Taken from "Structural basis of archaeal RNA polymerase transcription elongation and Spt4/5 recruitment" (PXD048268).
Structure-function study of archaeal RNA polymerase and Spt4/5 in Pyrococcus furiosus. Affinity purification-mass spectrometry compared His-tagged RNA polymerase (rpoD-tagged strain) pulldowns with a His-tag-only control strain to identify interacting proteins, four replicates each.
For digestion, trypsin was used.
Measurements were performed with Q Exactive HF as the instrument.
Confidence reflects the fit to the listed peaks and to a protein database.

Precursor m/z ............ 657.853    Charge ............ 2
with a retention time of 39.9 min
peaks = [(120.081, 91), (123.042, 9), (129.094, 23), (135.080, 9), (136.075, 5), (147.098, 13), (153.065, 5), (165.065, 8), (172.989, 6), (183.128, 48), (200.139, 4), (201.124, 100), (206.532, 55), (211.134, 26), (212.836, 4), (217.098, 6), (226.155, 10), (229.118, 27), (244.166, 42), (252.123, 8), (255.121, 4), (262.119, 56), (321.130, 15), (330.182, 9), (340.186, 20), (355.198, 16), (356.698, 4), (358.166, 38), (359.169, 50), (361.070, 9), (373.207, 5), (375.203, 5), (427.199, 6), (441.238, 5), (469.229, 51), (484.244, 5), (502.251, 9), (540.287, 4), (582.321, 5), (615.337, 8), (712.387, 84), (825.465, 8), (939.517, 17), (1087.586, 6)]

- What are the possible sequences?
  EVFNLPIEEPK
Assignment confidence: 0.99

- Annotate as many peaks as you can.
  - 120.081: imm. F
- 201.124: a2
- 226.155: y2-H2O
- 229.118: b2
- 244.166: y2
- 262.119: FN internal
- 340.186: PIE internal
- 355.198: y3-H2O
- 356.698: y6++
- 373.207: y3
- 375.203: FNL internal
- 469.229: PIEE internal
- 484.244: y4-H2O
- 502.251: y4
- 615.337: y5
- 712.387: y6
- 825.465: y7
- 939.517: y8

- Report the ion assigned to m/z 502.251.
  m/z 502.251 is due to y4, that is, the last 4 residues (EEPK), charge 1+.

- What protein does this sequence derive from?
  Replication factor C small subunit (rfcS, Q8U4J3), residues 804 to 814.

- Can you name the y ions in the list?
  y2, y3, y4, y5, y6, y7 and y8.

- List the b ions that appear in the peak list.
  b2.